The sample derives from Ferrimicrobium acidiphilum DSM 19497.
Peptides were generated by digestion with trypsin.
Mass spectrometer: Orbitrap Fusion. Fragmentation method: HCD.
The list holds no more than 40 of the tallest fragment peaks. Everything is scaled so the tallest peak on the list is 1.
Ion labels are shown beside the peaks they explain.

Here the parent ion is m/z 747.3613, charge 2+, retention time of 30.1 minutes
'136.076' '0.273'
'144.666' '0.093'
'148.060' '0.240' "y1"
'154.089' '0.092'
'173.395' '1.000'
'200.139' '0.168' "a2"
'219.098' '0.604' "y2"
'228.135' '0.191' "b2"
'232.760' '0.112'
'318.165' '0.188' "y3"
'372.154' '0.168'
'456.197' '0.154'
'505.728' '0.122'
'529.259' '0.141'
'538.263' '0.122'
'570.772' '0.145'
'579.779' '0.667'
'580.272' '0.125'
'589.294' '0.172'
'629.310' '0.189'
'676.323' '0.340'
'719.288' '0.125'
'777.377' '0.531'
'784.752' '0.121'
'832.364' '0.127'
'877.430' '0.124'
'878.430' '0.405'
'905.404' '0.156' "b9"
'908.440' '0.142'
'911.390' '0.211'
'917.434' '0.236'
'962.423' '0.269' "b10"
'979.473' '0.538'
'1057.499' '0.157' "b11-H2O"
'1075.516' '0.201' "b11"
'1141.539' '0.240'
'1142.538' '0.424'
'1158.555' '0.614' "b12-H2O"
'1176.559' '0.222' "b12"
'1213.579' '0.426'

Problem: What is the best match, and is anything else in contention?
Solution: QVVGTADSM(ox)GITVAE (confident)